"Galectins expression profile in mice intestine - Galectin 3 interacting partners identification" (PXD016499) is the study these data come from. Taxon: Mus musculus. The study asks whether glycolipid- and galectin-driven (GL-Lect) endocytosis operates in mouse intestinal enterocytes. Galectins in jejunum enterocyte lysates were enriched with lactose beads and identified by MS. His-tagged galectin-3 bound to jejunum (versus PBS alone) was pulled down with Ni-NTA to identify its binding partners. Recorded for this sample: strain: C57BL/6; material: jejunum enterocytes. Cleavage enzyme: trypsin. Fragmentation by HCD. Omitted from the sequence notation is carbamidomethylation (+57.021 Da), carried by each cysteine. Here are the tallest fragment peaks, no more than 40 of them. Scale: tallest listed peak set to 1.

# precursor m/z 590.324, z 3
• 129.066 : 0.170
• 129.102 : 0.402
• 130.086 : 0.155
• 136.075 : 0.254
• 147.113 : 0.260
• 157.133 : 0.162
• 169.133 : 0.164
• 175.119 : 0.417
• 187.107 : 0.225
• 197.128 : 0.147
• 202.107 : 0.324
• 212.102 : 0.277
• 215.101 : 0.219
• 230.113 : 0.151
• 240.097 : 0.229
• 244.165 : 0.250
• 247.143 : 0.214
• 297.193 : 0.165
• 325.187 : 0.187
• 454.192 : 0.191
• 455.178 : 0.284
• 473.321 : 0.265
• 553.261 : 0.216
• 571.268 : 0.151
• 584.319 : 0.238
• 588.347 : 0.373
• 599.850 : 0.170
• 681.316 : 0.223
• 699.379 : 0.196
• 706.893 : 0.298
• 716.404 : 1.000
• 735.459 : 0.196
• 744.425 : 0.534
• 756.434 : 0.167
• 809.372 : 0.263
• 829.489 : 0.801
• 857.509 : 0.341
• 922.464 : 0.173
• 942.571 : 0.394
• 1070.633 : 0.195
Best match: QEVDVQQLIQDAVKR (prob. 0.99)
Elemental formula: C75H129N23O26
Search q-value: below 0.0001
Protein match: Gasdermin-E (Gsdme, Q9Z2D3)
Position in protein: 121-135
Species: Mus musculus
Precursor neutral mass: 1767.950 Da
Order not fixed by the main ion series: Q1-E2, D4-V5, A12-K14
Peaks accounted for: 716.40 -> y(6), 829.49 -> y(7), 175.12 -> y(1), 942.57 -> y(8), 588.35 -> y(5), 706.89 -> y(12)^2, 455.18 -> b(4)-17, 473.32 -> y(4), 809.37 -> b(7)-18, 584.32 -> p-18^3, 240.10 -> b(2)-18, 187.11 -> int. VD-28, 681.32 -> b(6)-18, 215.10 -> int. VD, 553.26 -> b(5)-18, 699.38 -> y(6)-17, 1070.63 -> y(9), 454.19 -> b(4)-18, 922.46 -> b(8)-18, 599.85 -> y(10)^2, 756.43 -> y(13)^2, 230.11 -> a(2), 571.27 -> b(5)